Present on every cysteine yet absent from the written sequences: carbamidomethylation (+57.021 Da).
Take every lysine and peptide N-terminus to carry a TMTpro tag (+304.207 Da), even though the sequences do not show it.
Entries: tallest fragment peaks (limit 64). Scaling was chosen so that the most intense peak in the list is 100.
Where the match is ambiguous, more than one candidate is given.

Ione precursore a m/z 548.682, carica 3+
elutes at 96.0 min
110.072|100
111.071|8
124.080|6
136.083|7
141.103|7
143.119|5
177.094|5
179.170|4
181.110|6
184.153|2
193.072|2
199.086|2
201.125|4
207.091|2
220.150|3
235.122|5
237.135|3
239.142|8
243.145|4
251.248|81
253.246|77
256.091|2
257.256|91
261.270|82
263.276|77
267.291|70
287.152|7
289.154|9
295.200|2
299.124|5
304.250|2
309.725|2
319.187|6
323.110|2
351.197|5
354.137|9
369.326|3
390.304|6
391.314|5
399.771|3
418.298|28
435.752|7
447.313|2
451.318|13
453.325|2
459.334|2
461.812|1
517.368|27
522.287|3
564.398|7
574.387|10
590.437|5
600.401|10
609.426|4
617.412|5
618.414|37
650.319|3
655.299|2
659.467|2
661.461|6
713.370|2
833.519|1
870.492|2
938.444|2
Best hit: IVTHDIPIK (99%)
Mods: only the fixed ones
Chemical formula: C64[13C]14H132N14[15N]4O19
Calculated mass: 1643.0267 Da
Matched intensity: 28%
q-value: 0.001
Ions assigned: immonium H = 110.072, THD internal = 354.137, a1 = 390.304, b1 = 418.298, b5++ = 435.752, y1 = 451.318, b2 = 517.368, y2 = 564.398, b3-H2O = 600.401, b3 = 618.414, y3 = 661.461, b5 = 870.492

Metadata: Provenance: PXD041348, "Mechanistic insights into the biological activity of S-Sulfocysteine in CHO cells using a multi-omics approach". Species: Cricetulus griseus. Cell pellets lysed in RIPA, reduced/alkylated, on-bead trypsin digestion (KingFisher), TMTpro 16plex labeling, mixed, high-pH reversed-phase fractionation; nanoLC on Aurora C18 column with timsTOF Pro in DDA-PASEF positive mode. Sample details: run type: fraction series; strain: CHO-K1 GS; material: cells; extract: tryptic peptides, high pH reversed-phase fraction; fraction: fraction 3. Proteolysis was carried out with trypsin. The experiment used timsTOF Pro as its mass spectrometer.